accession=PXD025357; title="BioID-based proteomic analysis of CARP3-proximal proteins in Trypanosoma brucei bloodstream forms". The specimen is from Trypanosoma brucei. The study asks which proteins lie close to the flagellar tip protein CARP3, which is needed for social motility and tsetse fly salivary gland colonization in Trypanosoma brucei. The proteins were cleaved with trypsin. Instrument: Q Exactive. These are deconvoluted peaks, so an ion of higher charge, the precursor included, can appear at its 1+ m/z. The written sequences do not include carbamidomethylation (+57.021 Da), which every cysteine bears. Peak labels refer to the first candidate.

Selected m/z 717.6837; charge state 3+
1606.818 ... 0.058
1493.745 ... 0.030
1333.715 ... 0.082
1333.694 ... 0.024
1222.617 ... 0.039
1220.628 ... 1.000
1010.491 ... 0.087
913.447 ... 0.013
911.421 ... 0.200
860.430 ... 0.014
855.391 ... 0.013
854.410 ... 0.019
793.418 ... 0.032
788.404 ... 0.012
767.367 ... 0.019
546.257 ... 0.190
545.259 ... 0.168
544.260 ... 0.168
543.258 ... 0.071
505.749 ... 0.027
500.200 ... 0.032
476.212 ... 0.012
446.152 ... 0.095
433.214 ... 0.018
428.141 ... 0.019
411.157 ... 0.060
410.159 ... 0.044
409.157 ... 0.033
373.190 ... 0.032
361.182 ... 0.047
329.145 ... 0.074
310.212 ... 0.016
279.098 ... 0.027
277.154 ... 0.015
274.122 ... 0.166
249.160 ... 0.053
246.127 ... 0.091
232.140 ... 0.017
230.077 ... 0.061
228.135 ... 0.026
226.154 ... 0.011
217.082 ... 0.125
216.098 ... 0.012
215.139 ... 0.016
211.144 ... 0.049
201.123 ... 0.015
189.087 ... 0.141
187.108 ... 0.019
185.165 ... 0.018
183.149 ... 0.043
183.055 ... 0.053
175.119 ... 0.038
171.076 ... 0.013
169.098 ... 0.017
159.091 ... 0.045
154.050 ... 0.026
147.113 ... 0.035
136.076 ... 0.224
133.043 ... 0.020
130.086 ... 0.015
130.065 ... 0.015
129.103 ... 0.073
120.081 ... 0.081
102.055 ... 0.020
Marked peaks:
102.06: E immonium
133.04: C(cam) immonium
136.08: Y immonium
175.12: y1
183.15: internal IP-CO
189.09: a2
211.14: internal IP
217.08: b2
230.08: internal ND
232.14: y2
246.13: internal LC-CO
274.12: internal LC
310.21: internal PLV
329.15: internal NDV
361.18: y3
373.19: internal VLC
428.14: b4-H2O
446.15: b4
476.21: y4
505.75: y9 2+
767.37: y6
854.41: y7
911.42: y8
1010.49: y9
1220.63: y11
1222.62: b11-H2O
1333.72: y12
1493.75: y13
1606.82: y14
Leading candidate: SENDVLCIPLVGSYKDEGR
Confidence: 0.99
Mods: only the fixed ones | Molecular formula: C91H147N25O33S | Monoisotopic mass: 2150.0314 Da | Mass error: -1.0 ppm | Matched intensity: 66% | Cleavages seen: 14 of 18 | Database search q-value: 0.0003 | Protein match: Eukaryotic release factor 3, putative (Tb11.02.4030, Q385F3) | Position in protein: 486-504 | Residues whose order the peaks leave open: S1-E2, N3-D4, P9-L10, Y14-K15